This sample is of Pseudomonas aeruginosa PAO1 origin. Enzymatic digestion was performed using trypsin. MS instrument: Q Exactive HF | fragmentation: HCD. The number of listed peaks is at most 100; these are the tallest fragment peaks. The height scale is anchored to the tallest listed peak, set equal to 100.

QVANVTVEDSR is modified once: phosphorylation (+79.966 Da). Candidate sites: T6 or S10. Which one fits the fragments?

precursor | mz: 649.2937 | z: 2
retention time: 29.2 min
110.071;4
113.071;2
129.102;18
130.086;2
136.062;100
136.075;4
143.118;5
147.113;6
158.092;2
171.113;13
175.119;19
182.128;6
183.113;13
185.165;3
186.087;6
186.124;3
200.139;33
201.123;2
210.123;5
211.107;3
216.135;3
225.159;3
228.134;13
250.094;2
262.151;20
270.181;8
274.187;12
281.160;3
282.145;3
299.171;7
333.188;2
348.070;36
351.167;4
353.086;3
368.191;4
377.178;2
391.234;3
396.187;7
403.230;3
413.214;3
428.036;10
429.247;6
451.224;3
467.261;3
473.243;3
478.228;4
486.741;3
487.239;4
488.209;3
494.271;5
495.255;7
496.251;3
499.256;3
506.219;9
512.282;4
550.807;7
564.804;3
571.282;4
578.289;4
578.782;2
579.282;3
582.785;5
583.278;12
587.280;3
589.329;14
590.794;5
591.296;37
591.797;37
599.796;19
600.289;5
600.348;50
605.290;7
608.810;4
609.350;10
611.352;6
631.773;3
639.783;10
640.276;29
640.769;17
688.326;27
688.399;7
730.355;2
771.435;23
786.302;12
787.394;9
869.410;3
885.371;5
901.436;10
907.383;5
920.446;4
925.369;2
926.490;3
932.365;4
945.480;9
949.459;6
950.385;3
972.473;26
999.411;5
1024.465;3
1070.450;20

With the modification on T6 there is a fit to y(2) at 262.151, y(4) at 506.219 and y(5) at 605.290; with it on S10 there is not. T6 bears the modification, and the peptide is QVANVT[Phospho]VEDSR.

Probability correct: 0.99
Fragment assignments: [(158.092, "y(1)-NH3"), (175.119, "y(1)"), (200.139, "a(2)"), (210.123, "b(2)-H2O"), (211.107, "b(2)-NH3"), (228.134, "b(2)"), (262.151, "y(2)"), (281.160, "b(3)-H2O"), (282.145, "b(3)-NH3"), (299.171, "b(3)"), (377.178, "y(3)"), (396.187, "b(4)-NH3"), (413.214, "b(4)"), (451.224, "y(8)-H3PO4 2+"), (486.741, "y(9)-H3PO4 2+"), (487.239, "y(9)-H3PO4 2+ 13C"), (488.209, "y(4)-H2O"), (494.271, "b(5)-H2O"), (495.255, "b(5)-NH3"), (506.219, "y(4)"), (512.282, "b(5)"), (587.280, "y(5)-H2O"), (605.290, "y(5)"), (688.326, "y(6)-H3PO4"), (786.302, "y(6)"), (787.394, "y(7)-H3PO4"), (885.371, "y(7)"), (901.436, "y(8)-H3PO4"), (972.473, "y(9)-H3PO4"), (999.411, "y(8)"), (1070.450, "y(9)")]